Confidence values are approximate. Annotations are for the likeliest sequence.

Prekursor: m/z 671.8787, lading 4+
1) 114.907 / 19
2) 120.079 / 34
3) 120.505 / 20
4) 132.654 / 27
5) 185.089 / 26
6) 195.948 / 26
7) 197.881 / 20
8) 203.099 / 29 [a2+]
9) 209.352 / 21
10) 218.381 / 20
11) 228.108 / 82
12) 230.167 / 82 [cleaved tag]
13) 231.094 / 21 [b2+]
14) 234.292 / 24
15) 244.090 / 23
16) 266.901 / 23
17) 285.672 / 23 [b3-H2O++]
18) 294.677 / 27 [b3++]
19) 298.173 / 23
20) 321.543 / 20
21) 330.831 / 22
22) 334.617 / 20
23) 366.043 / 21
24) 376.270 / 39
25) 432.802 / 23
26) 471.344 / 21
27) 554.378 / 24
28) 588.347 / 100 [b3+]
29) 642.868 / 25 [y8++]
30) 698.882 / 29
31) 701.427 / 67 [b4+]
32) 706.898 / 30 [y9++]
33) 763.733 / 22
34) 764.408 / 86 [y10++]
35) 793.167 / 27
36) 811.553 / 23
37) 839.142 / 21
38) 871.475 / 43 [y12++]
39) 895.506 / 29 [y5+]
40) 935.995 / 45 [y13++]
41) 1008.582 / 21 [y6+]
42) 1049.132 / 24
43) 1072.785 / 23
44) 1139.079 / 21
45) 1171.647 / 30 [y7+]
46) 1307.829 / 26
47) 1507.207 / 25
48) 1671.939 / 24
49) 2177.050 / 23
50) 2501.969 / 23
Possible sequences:
1) TEK[TMT6plex]LLETIDQLYLEYAK[TMT6plex]R: 99%
Elemental formula: C117[13C]8H204N26[15N]2O36; Mass error: -12.8 ppm; Bonds covered: 11 of 17; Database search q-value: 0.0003; Protein match: Alpha-actinin-1 (Actn1, Q7TPR4); Organism: Mus musculus

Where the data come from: organism=Mus musculus. Recorded for this sample: run type: fraction series; material: striatum; mixed conditions: vehicle + L-dopa and sitagliptin + L-dopa; fraction: fraction 09. Digestion enzyme: trypsin. Peptides were fragmented with HCD and the spectra were recorded on Orbitrap Exploris 240.